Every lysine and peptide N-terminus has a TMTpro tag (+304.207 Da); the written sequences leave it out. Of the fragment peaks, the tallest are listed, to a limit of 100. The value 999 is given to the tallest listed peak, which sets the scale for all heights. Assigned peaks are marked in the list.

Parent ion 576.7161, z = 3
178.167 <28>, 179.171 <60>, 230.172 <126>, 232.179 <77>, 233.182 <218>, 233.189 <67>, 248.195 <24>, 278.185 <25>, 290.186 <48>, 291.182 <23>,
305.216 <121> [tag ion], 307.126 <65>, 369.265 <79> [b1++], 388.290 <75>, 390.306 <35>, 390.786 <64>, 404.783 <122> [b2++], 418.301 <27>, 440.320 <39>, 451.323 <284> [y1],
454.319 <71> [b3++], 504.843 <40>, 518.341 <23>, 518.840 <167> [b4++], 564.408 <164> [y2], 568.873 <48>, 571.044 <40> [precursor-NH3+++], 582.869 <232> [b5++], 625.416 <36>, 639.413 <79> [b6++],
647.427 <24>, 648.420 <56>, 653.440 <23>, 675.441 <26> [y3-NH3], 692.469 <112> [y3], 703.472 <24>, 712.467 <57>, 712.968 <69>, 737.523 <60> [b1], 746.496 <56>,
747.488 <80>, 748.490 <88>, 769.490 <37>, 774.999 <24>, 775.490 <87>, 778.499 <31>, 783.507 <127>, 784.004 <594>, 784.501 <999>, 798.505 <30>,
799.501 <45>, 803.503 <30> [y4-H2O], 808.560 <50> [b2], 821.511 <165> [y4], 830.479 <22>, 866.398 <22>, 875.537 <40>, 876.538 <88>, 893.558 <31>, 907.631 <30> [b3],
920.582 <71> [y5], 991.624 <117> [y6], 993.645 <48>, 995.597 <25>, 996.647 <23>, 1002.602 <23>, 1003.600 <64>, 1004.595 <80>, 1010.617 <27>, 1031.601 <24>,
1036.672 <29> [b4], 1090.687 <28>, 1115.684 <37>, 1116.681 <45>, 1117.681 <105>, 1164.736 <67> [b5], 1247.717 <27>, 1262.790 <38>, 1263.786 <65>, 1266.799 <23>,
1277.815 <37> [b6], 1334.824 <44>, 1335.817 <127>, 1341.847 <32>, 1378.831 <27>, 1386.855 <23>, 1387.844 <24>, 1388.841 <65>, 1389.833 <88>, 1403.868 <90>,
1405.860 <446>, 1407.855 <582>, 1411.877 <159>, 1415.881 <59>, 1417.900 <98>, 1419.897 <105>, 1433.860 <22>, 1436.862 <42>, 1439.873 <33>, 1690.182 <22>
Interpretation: KAVEQLK (confidence 99%)
Modifications: only the fixed ones
Elemental formula: C60[13C]21H141N13[15N]6O20
Mass error: +8.0 ppm
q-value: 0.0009
From protein: Guanine nucleotide-binding protein G(I)/G(S)/G(O) subunit gamma-4 (Gng4, P50153)
Protein positions: 18-24

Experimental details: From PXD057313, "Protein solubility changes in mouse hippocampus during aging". Derived from Mus musculus. Experimental condition: run type: fraction series; material: hippocampus; fraction: 12. Digested with trypsin. Fragmentation: HCD; instrument: Orbitrap Exploris 480.